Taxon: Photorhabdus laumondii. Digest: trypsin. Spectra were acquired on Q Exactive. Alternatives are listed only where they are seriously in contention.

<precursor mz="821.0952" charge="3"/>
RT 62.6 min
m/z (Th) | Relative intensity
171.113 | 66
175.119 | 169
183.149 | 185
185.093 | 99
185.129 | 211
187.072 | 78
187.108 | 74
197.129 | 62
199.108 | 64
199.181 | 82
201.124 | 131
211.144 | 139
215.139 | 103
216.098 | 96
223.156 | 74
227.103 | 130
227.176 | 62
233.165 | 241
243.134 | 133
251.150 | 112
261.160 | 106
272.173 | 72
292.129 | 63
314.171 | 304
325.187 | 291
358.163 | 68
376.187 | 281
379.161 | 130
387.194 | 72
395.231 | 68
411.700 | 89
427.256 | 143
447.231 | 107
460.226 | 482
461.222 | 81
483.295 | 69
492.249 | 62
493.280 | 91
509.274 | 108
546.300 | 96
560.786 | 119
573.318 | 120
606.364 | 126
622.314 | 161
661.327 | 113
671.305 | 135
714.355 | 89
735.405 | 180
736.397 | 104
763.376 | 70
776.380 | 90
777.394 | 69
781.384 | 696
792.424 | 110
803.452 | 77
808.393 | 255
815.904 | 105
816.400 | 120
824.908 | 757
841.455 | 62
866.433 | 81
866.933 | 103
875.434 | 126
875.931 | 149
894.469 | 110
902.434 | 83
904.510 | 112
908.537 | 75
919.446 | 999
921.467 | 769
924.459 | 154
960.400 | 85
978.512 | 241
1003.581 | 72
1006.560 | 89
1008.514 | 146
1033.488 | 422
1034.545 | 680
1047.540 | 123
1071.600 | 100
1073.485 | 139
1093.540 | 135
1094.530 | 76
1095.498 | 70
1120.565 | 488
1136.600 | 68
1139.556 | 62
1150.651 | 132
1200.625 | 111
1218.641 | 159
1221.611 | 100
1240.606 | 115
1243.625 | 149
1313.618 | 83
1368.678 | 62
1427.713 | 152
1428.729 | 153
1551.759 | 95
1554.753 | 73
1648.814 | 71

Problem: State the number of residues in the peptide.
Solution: Residues: 22.

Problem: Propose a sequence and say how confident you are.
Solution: HIELLEGELPSPINPPSGC(cam)VFR
Confidence: high, 90%

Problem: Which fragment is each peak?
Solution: 175.119 = y1; 223.156 = a2; 251.150 = b2; 325.187 = internal PIN; 395.231 = internal LPSP; 411.700 = y7^2; 460.226 = y8^2; 493.280 = b4; 509.274 = internal PSPIN; 606.364 = b5; 622.314 = y11^2; 714.355 = y13^2; 735.405 = b6; 736.397 = b6+i; 792.424 = b7; 919.446 = y8; 921.467 = b8; 1006.560 = a9; 1033.488 = y9; 1034.545 = b9; 1200.625 = b11-H2O; 1218.641 = b11; 1243.625 = y11; 1313.618 = y12-NH3; 1427.713 = y13; 1428.729 = y13+i